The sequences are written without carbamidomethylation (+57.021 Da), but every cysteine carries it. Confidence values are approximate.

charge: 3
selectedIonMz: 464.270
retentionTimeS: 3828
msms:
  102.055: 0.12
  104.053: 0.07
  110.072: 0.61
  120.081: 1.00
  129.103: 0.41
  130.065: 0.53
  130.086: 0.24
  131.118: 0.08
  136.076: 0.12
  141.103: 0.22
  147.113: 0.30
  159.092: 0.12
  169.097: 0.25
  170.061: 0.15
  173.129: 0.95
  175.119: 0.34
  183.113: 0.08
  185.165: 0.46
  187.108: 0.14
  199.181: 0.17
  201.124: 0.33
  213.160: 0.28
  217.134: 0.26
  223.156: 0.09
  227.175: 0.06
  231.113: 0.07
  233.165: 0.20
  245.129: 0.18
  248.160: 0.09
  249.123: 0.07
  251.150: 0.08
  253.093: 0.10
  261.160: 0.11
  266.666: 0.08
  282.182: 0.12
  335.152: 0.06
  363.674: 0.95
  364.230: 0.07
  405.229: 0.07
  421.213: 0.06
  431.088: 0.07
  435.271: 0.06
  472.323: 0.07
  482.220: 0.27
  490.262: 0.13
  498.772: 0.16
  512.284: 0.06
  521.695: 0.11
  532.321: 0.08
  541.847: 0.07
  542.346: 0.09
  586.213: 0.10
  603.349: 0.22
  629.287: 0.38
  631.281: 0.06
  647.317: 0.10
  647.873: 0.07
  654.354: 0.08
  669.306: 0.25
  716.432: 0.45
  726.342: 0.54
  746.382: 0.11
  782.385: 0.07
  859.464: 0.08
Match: PALLHLVHDFTK (prob. 0.99)
PTMs: none
Calculated mass: 1389.7769 Da
Cleavages seen: 8 of 11
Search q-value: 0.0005
From protein: Solute carrier family 12 member 2 (Slc12a2, P55012)
Species: Mus musculus
Precursor neutral mass: 1389.788 Da
Order not shown by the fragments: P1-A2, H8-F10
Fragment annotation: 147.11 (y1 +K), 248.16 (y2 +T), 647.32 (y5 +HDF), 746.38 (y6 +V), 859.46 (y7 +L), 498.77 (y8²⁺ +H), 169.10 (b2 +PA), 282.18 (b3 +L), 532.32 (b5 +LH), 266.67 (b5²⁺), 129.10 (y1-H2O), 130.09 (y1-NH3), 141.10 (a2), 435.27 (int ALLH), 110.07 (H immonium), 120.08 (F immonium)

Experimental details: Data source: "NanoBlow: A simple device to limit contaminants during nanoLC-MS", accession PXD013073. The sample analysed here came from Mus musculus. Conditions of this sample: material: brain tryptic digest; dose: 100 ng peptide injected. The sample was digested using trypsin. Fragmentation: HCD; instrument: Q Exactive.